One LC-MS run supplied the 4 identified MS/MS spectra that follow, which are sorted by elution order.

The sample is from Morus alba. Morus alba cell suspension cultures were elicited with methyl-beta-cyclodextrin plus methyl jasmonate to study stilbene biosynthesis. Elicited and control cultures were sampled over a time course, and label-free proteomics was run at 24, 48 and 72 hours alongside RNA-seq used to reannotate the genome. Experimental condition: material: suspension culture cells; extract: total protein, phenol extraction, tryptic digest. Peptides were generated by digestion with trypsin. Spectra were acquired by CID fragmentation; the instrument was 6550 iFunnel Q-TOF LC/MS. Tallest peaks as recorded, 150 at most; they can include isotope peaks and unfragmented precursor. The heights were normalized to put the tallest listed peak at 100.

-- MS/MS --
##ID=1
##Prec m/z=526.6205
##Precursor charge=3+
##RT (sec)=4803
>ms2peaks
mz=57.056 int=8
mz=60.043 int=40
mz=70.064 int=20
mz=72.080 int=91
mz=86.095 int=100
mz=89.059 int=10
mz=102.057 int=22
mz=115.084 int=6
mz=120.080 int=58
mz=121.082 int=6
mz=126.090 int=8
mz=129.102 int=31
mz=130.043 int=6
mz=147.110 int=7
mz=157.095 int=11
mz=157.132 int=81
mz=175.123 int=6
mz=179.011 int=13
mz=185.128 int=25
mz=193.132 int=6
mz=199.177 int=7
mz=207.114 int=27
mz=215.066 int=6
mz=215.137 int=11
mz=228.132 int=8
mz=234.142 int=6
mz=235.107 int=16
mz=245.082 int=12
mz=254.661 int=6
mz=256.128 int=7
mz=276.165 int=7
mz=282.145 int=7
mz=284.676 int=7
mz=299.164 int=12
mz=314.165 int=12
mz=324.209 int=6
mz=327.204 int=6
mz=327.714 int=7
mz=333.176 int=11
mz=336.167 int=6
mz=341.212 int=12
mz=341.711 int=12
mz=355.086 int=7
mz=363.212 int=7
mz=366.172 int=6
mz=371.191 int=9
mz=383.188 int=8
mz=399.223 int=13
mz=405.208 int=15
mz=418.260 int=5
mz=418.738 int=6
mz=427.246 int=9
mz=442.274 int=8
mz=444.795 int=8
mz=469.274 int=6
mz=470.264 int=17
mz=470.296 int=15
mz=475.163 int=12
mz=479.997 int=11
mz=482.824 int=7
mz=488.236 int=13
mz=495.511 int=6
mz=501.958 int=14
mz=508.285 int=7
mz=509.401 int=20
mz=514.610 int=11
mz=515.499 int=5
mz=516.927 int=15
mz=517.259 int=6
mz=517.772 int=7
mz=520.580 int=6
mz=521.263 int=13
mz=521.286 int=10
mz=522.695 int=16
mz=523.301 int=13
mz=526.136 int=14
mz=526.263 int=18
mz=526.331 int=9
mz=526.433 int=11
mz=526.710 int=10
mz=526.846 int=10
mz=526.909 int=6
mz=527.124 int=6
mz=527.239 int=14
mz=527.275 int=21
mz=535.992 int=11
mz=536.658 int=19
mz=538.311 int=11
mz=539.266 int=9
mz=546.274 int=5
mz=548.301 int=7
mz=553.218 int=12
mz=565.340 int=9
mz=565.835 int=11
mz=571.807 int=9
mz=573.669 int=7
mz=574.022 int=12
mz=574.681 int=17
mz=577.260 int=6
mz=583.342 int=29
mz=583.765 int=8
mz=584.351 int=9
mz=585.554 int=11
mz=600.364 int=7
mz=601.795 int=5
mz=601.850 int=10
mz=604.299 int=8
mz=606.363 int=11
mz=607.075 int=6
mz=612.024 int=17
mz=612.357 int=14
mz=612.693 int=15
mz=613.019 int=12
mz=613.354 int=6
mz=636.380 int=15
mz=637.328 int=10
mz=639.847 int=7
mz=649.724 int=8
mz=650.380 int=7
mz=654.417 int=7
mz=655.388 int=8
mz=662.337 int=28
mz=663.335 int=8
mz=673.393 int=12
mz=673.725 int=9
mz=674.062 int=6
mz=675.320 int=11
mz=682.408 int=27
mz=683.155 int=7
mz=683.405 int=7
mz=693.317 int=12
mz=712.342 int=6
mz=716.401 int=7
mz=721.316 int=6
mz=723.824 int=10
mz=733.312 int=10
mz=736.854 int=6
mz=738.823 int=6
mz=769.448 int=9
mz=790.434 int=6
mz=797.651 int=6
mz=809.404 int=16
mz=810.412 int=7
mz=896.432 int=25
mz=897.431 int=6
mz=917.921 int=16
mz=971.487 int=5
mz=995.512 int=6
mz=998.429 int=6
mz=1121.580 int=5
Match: AIGVELVSFDEALSK, 99%
Bonds covered: 10 of 14 | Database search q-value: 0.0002 | Order not shown by the fragments: A1-I2, G3-V4, D10-E11, A12-L13
Peak assignments: 147.110 [y1 +K] | 234.142 [y2 +S] | 418.260 [y4 +AL] | 662.337 [y6 +DE] | 809.404 [y7 +F] | 405.208 [y7^2] | 896.432 [y8 +S] | 995.512 [y9 +V] | 185.128 [b2 +AI] | 341.212 [b4 +GV] | 470.264 [b5 +E] | 583.342 [b6 +L] | 682.408 [b7 +V] | 769.448 [b8 +S] | 129.102 [y1-H2O] | 546.274 [y10-NH3^2] | 565.340 [b6-H2O] | 157.132 [a2] | 654.417 [a7] | 399.223 [internal-IGVE] | 72.080 [V immonium] | 86.095 [L/I immonium] | 120.080 [F immonium] | 121.082 [F immonium+i] | 663.335 [y6+i] | 810.412 [y7+i] | 897.431 [y8+i]

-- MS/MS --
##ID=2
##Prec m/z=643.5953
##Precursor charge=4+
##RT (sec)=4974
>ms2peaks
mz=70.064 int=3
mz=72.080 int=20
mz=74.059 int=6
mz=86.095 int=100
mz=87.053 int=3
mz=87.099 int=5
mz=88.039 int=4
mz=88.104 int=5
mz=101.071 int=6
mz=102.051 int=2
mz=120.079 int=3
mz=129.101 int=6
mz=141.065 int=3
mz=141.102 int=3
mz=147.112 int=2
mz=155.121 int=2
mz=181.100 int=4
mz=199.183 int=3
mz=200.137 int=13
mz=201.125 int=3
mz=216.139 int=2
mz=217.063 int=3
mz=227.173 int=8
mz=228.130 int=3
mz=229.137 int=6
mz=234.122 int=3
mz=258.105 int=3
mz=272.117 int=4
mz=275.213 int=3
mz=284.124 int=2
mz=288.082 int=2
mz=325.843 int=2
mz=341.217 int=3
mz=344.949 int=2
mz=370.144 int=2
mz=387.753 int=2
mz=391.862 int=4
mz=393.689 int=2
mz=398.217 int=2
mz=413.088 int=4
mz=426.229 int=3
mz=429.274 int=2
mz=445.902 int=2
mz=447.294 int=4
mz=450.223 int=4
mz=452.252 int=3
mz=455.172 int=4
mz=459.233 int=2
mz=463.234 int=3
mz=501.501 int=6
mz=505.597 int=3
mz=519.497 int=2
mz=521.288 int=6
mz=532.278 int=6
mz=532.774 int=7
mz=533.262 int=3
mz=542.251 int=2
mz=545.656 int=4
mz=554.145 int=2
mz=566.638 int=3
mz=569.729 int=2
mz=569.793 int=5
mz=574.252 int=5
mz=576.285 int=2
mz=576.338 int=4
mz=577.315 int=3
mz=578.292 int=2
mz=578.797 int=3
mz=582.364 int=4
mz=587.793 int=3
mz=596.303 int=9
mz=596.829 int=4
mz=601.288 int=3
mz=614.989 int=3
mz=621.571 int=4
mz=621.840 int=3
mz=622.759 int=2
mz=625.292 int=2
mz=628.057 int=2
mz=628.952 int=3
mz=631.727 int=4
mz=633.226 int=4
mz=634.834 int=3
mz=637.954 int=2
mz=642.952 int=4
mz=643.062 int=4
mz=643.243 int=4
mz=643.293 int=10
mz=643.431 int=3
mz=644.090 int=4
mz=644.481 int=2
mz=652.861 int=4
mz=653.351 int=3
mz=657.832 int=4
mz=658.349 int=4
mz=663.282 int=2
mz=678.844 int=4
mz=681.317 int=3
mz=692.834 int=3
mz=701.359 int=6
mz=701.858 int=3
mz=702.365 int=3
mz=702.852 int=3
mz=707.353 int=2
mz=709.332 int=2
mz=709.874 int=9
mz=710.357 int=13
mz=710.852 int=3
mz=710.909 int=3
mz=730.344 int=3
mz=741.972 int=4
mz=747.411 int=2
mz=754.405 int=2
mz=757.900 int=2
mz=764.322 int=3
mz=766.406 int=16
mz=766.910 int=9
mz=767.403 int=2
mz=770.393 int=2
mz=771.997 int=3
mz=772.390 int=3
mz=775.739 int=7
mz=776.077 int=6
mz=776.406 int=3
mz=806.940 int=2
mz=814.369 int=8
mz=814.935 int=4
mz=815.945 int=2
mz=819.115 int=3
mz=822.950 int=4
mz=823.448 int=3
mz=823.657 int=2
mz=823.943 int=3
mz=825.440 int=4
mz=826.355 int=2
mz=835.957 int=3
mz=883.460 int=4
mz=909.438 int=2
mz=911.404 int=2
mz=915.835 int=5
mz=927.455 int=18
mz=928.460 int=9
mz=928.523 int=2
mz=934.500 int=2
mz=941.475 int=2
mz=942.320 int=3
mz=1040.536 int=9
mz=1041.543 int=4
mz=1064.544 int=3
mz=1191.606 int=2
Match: VFLHSDDLLLNLQEMNLETAKK, 90%
Bonds covered: 11 of 21 | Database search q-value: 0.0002 | Order not shown by the fragments: V1-F2, L3-D7, N11-L12, M15-L17, T19-K21
Peak assignments: 147.112 [y1 +K] | 74.059 [y1^2] | 447.294 [y4 +TAK] | 576.338 [y5 +E] | 934.500 [y8 +MNL] | 532.278 [y9^2 +E] | 1191.606 [y10 +Q] | 596.303 [y10^2] | 766.406 [y13^2 +LNL] | 822.950 [y14^2 +L] | 775.739 [y20^3] | 814.369 [b7] | 927.455 [b8 +L] | 1040.536 [b9 +L] | 577.315 [b10^2 +L] | 129.101 [y1-H2O] | 587.793 [y10-NH3^2] | 701.359 [y12-NH3^2] | 757.900 [y13-NH3^2] | 909.438 [b8-H2O] | 200.137 [internal-AK] | 227.173 [internal-LL] | 341.217 [internal-LLN] | 398.217 [internal-FLH] | 72.080 [V immonium] | 86.095 [L/I immonium] | 88.039 [D immonium] | 101.071 [Q immonium] | 120.079 [F immonium] | 87.099 [L/I immonium+i] | 701.858 [y12-NH3^2+i] | 702.365 [y12-NH3^2+2i] | 766.910 [y13^2+i] | 776.077 [y20^3+i] | 776.406 [y20^3+2i] | 823.448 [y14^2+i] | 823.943 [y14^2+2i] | 928.460 [b8+i] | 1041.543 [b9+i]

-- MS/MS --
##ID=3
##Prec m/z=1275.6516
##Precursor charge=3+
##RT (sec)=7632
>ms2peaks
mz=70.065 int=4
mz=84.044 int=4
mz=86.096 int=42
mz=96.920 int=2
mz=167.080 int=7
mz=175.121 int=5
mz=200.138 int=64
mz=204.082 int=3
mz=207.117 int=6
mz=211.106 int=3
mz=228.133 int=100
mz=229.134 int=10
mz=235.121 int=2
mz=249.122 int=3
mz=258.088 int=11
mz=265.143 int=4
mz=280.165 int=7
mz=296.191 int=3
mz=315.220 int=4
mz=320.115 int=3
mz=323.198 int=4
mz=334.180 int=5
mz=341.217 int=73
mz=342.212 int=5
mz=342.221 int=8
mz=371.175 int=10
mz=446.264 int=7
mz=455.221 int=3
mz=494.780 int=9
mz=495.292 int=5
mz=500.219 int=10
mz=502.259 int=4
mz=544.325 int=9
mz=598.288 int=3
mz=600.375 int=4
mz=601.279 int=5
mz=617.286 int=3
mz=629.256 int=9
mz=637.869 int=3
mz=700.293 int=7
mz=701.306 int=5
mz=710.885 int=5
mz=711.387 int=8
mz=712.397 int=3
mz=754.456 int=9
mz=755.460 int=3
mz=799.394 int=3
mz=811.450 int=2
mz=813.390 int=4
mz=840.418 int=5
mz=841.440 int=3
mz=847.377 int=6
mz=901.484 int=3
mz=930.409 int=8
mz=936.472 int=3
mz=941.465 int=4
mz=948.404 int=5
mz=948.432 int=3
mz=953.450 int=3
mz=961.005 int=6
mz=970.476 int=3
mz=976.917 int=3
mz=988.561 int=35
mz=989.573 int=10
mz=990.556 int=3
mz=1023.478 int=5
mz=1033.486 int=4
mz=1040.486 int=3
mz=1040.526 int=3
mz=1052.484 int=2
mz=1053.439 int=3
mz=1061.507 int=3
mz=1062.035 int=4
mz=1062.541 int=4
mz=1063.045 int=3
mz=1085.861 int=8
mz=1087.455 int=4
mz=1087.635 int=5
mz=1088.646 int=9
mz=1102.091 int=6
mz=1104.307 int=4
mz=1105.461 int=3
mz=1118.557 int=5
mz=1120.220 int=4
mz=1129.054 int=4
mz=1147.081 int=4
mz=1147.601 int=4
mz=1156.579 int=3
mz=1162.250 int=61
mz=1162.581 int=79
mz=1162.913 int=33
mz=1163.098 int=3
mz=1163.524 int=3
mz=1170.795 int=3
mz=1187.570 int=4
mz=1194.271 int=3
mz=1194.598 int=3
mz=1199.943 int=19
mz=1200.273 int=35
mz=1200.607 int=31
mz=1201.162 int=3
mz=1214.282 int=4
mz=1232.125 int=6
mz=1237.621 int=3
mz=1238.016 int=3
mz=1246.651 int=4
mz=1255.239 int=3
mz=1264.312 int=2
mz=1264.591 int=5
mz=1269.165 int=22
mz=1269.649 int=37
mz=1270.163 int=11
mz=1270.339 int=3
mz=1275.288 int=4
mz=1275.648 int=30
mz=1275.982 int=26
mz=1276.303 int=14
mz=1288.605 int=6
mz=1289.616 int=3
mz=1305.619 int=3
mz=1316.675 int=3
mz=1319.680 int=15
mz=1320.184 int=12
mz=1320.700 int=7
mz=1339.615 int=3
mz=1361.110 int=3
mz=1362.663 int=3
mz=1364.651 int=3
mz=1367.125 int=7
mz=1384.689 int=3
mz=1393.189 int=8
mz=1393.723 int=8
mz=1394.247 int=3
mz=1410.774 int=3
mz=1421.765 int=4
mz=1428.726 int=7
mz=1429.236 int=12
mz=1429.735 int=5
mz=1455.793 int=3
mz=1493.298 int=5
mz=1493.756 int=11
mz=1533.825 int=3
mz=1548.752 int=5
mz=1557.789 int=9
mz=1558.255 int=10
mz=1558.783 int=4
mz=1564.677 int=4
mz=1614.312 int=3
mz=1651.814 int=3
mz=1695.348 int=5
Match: NILPC[Carbamidomethyl]LEEAFTPFGISDWNSLFWVPHPGGAAILR, 99%
Bonds covered: 20 of 33 | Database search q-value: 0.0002 | Order not shown by the fragments: P4-C5, P12-F13, G14-I15, S16-D17, W18-L21, F22-W23, P27-G28, G29-L33
Peak assignments: 175.121 [y1 +R] | 600.375 [y6] | 754.456 [y8 +PG] | 446.264 [y9^2 +H] | 988.561 [y10 +P] | 494.780 [y10^2] | 1087.635 [y11 +V] | 544.325 [y11^2] | 710.885 [y13^2 +FW] | 961.005 [y17^2] | 1062.035 [y19^2 +SD] | 1147.081 [y21^2 +GI] | 1269.165 [y23^2 +PF] | 1319.680 [y24^2 +T] | 1393.189 [y25^2 +F] | 1428.726 [y26^2 +A] | 1557.789 [y28^2 +EE] | 1614.312 [y29^2 +L] | 1237.621 [y33^3] | 228.133 [b2 +NI] | 341.217 [b3 +L] | 598.288 [b5 +PC[Carbamidomethyl]] | 711.387 [b6 +L] | 840.418 [b7 +E] | 1040.526 [b9 +EA] | 1187.570 [b10 +F] | 1288.605 [b11 +T] | 1384.689 [y25-NH3^2] | 1548.752 [y28-H2O^2] | 211.106 [b2-NH3] | 1023.478 [b9-NH3] | 200.138 [a2] | 1269.649 [precursor-H2O^3] | 1275.648 [precursor^3] | 249.122 [internal-FT] | 258.088 [internal-PC[Carbamidomethyl]] | 371.175 [internal-LPC[Carbamidomethyl]] | 500.219 [internal-PC[Carbamidomethyl]LE] | 617.286 [internal-PFGISD] | 629.256 [internal-PC[Carbamidomethyl]LEE] | 700.293 [internal-PC[Carbamidomethyl]LEEA] | 70.065 [P immonium] | 84.044 [E-H2O immonium] | 86.096 [L/I immonium] | 342.221 [b3+i] | 712.397 [b6+i] | 755.460 [y8+i] | 989.573 [y10+i] | 1062.541 [y19^2+i] | 1063.045 [y19^2+2i] | 1275.982 [precursor^3+i] | 1289.616 [b11+i] | 1320.184 [y24^2+i] | 1429.236 [y26^2+i] | 1429.735 [y26^2+2i]

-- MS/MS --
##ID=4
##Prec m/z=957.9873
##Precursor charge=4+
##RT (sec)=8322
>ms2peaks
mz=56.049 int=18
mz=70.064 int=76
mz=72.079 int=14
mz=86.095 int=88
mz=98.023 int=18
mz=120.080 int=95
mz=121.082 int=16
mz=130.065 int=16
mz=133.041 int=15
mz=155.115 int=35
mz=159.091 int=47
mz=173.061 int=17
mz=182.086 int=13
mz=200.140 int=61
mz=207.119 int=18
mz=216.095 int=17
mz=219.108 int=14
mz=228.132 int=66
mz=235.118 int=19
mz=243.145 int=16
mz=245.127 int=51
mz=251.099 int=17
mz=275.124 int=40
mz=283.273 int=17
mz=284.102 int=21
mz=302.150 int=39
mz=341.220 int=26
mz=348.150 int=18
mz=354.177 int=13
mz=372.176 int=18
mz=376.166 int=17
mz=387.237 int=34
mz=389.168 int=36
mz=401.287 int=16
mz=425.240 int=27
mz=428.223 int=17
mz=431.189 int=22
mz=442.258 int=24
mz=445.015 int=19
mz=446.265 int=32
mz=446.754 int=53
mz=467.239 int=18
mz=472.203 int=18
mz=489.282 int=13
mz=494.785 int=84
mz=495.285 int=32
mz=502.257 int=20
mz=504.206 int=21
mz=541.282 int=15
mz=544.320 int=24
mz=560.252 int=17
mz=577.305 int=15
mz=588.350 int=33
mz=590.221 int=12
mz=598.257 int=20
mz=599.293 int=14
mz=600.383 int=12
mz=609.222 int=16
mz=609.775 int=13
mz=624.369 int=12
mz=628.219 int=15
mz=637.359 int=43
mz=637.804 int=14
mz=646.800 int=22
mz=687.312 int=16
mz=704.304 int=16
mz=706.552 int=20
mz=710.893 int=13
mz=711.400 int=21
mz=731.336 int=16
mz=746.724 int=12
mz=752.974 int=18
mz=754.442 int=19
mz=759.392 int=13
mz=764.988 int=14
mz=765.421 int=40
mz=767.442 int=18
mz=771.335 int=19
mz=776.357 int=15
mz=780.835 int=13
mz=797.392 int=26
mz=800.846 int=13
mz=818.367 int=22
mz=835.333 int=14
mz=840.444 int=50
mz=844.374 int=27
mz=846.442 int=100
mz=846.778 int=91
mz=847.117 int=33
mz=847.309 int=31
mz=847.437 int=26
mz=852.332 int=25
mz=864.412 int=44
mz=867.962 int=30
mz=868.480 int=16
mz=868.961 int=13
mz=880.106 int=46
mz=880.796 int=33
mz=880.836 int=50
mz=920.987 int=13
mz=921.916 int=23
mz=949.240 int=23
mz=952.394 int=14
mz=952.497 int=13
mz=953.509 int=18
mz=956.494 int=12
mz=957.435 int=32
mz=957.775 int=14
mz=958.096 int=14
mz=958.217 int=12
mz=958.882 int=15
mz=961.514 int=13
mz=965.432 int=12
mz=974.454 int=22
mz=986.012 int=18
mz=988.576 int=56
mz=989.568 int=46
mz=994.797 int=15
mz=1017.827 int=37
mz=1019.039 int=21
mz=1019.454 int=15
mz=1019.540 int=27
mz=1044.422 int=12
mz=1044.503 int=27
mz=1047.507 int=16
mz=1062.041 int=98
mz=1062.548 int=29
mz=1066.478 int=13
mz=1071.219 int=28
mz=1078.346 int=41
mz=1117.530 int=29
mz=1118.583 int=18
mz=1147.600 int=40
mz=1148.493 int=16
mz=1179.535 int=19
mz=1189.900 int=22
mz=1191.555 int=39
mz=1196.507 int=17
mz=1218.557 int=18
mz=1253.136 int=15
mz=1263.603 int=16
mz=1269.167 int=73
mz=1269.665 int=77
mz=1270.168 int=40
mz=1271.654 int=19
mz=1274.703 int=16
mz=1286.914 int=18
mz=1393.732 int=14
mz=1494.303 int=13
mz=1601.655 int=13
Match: NILTC[Carbamidomethyl]LEEAFTPFGISDWNSLFWVPHPGGAAILR, 90%
Bonds covered: 18 of 33 | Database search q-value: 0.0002 | Order not shown by the fragments: N1-I2, C5-A9, P12-G14, S16-W18, N19-S20, P27-G28, G29-A31, I32-R34
Peak assignments: 401.287 [y3 +ILR] | 600.383 [y6 +GAA] | 754.442 [y8 +PG] | 446.265 [y9^2 +H] | 988.576 [y10 +P] | 494.785 [y10^2] | 544.320 [y11^2 +V] | 637.359 [y12^2 +W] | 425.240 [y12^3] | 710.893 [y13^2 +F] | 767.442 [y14^2 +L] | 867.962 [y16^2 +NS] | 1062.041 [y19^2 +SDW] | 1118.583 [y20^2 +I] | 1269.167 [y23^2 +PFG] | 846.442 [y23^3] | 880.106 [y24^3 +T] | 228.132 [b2 +NI] | 341.220 [b3 +L] | 442.258 [b4 +T] | 1044.503 [b9] | 1191.555 [b10 +F] | 952.497 [y17-NH3^2] | 200.140 [a2] | 302.150 [internal-PFG] | 354.177 [internal-PGGAA] | 372.176 [internal-LEE] | 70.064 [P immonium] | 72.079 [V immonium] | 86.095 [L/I immonium] | 120.080 [F immonium] | 133.041 [C(cam) immonium] | 159.091 [W immonium] | 121.082 [F immonium+i] | 495.285 [y10^2+i] | 711.400 [y13^2+i] | 846.778 [y23^3+i] | 847.117 [y23^3+2i] | 1062.548 [y19^2+i] | 1269.665 [y23^2+i] | 1270.168 [y23^2+2i]